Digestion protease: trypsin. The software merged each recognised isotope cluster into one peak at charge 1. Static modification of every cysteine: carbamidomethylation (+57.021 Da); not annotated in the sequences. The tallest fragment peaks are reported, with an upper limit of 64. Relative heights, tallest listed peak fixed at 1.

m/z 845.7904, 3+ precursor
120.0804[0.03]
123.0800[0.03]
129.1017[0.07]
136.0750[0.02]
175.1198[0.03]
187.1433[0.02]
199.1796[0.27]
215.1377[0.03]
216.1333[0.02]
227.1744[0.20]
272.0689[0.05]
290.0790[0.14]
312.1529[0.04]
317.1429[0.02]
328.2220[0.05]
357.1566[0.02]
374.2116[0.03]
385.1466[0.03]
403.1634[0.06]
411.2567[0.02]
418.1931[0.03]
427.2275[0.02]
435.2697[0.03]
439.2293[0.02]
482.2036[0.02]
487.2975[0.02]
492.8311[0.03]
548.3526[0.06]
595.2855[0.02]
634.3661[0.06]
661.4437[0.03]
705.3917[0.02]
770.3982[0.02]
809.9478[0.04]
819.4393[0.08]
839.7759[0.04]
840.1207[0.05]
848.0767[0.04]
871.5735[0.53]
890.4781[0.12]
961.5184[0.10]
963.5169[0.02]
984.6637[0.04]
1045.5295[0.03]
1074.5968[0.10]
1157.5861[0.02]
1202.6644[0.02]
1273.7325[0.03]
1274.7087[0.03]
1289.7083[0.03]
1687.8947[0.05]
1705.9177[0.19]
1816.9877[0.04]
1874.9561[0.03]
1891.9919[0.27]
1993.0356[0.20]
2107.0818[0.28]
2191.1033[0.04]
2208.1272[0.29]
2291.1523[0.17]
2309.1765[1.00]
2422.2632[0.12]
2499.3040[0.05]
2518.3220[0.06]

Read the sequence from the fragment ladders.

The 3+ precursor ion, m/z 845.7904, has neutral mass 2534.349 Da.

y series, C-terminal end first, starting from the mass of water plus a proton (19.018):
y1 175.1198: +156.1020 = R
y3 374.2116: +199.0918 = a gap that may be A + Q (this step gives no order)
y4 487.2975: +113.0859 = L/I
y5 634.3661: +147.0686 = F
y6 705.3917: +71.0256 = A
y7 819.4393: +114.0476 = N
y8 890.4781: +71.0388 = A
y9 961.5184: +71.0403 = A
y10 1074.5968: +113.0784 = L/I
y12 1289.7083: +215.1115 = a gap that may be K + S (this step gives no order)
y? 1705.9177: +416.2094 = a stretch that the mass alone does not identify
y? 1891.9919: +186.0742 = W
y? 1993.0356: +101.0437 = T
y? 2107.0818: +114.0462 = N
y? 2208.1272: +101.0454 = T
y? 2309.1765: +101.0493 = T
y? 2422.2632: +113.0867 = L/I
End of the y ladder to MH+: 113.09 = L/I

b ions read from the N-terminal end; the starting point is a proton (1.007):
b2 227.1744: +226.1671 = maybe L/I + L/I
b3 328.2220: +101.0476 = T

Putting the steps together: LLTTNTW<gap 416.2094><gap 215.1115>LAANAFL<gap 199.0918>R. This is not a full sequence. Any L could be I.

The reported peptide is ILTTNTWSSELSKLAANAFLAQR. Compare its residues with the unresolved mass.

- SSEL: calculated 416.191, observed 416.2094
- SK: calculated 215.127, observed 215.1115
- AQ: calculated 199.096, observed 199.0918
The whole peptide comes to 2534.349 Da, against 2534.349 measured.

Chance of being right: 99%
Matched peaks:
2309.1765 → y21
2208.1272 → y20
2107.0818 → y19
1891.9919 → y17
199.1796 → a2
227.1744 → b2
1993.0356 → y18
1705.9177 → y16
2291.1523 → y21-H2O
890.4781 → y8
2422.2632 → y22
961.5184 → y9
1074.5968 → y10
819.4393 → y7
634.3661 → y5
328.2220 → b3
1687.8947 → y16-H2O
840.1207 → precursor-NH3 3+
2191.1033 → y20-NH3
839.7759 → precursor-H2O 3+
809.9478 → y15 2+
175.1198 → y1
1045.5295 → y19-NH3 2+
215.1377 → internal LT
120.0804 → imm F
1289.7083 → y12
374.2116 → y3
418.1931 → internal TTNT
1874.9561 → y17-NH3
487.2975 → y4
187.1433 → internal LT-CO
705.3917 → y6
317.1429 → internal TTN
770.3982 → y21 3+
216.1333 → internal SK
411.2567 → b4-H2O